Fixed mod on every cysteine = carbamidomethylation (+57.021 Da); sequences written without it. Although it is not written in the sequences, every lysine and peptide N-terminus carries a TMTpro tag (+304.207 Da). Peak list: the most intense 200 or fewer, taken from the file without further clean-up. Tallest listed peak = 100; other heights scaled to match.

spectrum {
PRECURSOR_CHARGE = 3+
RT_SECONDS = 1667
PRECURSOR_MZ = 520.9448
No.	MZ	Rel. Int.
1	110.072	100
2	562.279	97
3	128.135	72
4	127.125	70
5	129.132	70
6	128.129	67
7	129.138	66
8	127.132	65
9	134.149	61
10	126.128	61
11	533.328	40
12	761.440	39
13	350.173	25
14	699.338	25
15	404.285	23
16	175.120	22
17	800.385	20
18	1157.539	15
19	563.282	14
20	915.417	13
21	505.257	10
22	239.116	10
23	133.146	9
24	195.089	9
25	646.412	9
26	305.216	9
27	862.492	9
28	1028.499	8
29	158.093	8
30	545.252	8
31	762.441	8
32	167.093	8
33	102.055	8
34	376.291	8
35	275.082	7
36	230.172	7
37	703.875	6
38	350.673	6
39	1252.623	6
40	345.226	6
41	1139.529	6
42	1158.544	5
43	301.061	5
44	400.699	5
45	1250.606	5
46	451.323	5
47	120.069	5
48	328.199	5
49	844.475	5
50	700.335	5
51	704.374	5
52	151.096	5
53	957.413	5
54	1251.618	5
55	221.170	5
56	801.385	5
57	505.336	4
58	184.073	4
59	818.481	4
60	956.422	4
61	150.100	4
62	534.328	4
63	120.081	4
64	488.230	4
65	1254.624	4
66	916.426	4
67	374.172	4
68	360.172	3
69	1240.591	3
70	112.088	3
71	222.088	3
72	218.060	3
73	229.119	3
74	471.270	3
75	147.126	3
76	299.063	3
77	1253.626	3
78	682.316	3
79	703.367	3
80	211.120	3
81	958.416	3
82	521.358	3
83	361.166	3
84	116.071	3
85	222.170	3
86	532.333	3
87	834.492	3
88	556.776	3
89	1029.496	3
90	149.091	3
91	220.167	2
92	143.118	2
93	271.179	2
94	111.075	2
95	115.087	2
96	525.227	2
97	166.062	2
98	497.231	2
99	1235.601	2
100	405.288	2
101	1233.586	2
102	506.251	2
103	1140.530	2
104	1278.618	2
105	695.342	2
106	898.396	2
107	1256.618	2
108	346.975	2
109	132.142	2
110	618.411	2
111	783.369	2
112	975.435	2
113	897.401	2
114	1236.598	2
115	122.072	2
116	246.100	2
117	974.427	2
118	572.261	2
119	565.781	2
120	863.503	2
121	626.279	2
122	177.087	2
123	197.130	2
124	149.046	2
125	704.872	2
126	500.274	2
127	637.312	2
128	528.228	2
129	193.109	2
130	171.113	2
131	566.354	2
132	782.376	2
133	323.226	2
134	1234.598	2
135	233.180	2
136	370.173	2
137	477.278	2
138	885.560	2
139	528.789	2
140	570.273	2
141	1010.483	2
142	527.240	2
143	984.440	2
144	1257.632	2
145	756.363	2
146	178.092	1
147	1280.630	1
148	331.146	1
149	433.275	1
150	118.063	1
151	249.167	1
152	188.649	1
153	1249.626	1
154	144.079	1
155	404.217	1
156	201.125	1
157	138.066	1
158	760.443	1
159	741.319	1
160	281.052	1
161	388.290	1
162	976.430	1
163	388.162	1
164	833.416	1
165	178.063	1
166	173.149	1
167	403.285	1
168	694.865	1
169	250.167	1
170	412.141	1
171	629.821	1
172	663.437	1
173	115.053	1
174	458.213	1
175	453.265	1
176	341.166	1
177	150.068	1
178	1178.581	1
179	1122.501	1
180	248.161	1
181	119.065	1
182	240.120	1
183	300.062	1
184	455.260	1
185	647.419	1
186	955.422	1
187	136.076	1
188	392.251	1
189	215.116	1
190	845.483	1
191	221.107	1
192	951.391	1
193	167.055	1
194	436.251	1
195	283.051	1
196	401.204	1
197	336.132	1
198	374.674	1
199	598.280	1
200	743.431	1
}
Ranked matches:
- VELDTHGCGLR - almost certain, 99%
PTMs: only the fixed ones
Monoisotopic mass: 1559.8051 Da
Precursor error: +4.8 ppm
Matched intensity: 82%
Bond coverage: 10 of 10
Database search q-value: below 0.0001
Protein match: Vacuolar protein sorting-associated protein 11 homolog (Vps11, Q91W86)
Location: 224-234
Measured neutral mass: 1559.813 Da
Interpreted peaks: 175.120 = y1 | 345.226 = y3 | 505.257 = y4 | 562.279 = y5 | 699.338 = y6 | 350.173 = y6++ | 800.385 = y7 | 400.699 = y7++ | 915.417 = y8 | 458.213 = y8++ | 1028.499 = y9 | 1157.539 = y10 | 404.285 = b1 | 533.328 = b2 | 646.412 = b3 | 761.440 = b4 | 862.492 = b5 | 500.274 = b6++ | 528.789 = b7++ | 637.312 = b9++ | 158.093 = y1-NH3 | 271.179 = y2-NH3 | 328.199 = y3-NH3 | 488.230 = y4-NH3 | 545.252 = y5-NH3 | 682.316 = y6-NH3 | 782.376 = y7-H2O | 897.401 = y8-H2O | 1010.483 = y9-H2O | 1139.529 = y10-H2O | 570.273 = y10-H2O++ | 743.431 = b4-H2O | 844.475 = b5-H2O | 376.291 = a1 | 505.336 = a2 | 834.492 = a5 | 143.118 = GL-CO internal | 167.093 = HG-CO internal | 171.113 = GL internal | 195.089 = HG internal | 201.125 = LD-CO internal | 211.120 = TH-CO internal | 218.060 = GC internal | 229.119 = LD internal | 239.116 = TH internal | 275.082 = GCG internal | 331.146 = CGL internal | 412.141 = HGCG internal | 102.055 = imm E | 110.072 = imm H | 112.088 = imm R-NH3 | 305.216 = tag ion | 126.128 = reporter | 127.125 = reporter | 127.132 = reporter | 128.129 = reporter | 128.135 = reporter | 129.132 = reporter | 129.138 = reporter | 132.142 = reporter | 133.146 = reporter | 134.149 = reporter | 111.075 = imm H 13C | 240.120 = TH internal 13C | 350.673 = y6++ 13C | 401.204 = y7++ 13C | 405.288 = b1 13C | 534.328 = b2 13C | 563.282 = y5 13C | 647.419 = b3 13C | 700.335 = y6 13C | 762.441 = b4 13C | 801.385 = y7 13C | 845.483 = b5-H2O 13C | 863.503 = b5 13C | 898.396 = y8-H2O 13C | 916.426 = y8 13C | 1029.496 = y9 13C | 1140.530 = y10-H2O 13C | 1158.544 = y10 13C

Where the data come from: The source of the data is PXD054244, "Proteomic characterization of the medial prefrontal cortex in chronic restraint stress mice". Source organism: Mus musculus. Sample conditions: material: medial prefrontal cortex. The proteins were cleaved with trypsin. The instrument was Orbitrap Fusion Lumos.